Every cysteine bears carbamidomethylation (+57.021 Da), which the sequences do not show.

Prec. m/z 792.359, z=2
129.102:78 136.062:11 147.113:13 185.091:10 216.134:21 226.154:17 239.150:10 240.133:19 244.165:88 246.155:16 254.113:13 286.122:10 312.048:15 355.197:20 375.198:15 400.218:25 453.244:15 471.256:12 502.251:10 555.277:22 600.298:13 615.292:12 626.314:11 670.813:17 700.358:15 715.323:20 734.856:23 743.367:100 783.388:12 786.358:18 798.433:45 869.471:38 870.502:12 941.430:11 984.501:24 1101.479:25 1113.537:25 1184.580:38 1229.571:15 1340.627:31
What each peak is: 246.155 [y2], 375.198 [y3], 1101.479 [y10-H3PO4], 1229.571 [y11-H3PO4], 615.292 [y11-H3PO4 2+], 239.150 [b2-H2O], 240.133 [b2-NH3], 743.367 [parent-H3PO4 2+]
Sequence: KQKGS[Phospho]EENLDEAR - fairly high
Formula: C60H103N20O28P; Calculated monoisotopic mass: 1582.6988 Da; Intensity explained: 22%; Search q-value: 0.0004; Protein: Alpha-adducin (ADD1, G7MFT4); Protein's organism: Macaca mulatta; Measured neutral mass: 1582.703 Da; Order taken from the database: K1-D10, A12-R13

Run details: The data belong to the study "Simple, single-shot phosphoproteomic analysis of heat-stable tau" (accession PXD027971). Species listed for the study: Macaca mulatta and Rattus norvegicus. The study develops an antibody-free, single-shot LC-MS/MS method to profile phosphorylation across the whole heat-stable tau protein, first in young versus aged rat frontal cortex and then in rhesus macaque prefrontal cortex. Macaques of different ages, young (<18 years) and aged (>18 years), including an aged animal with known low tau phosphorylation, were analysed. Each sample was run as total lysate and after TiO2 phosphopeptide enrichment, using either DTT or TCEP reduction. Recorded for this sample: material: dorsolateral prefrontal cortex; time: 7 years of age; age group: young; extract: heat-stable fraction, TiO2 phosphopeptide enrichment. The digest was prepared with trypsin. Note that the instrument was Q Exactive.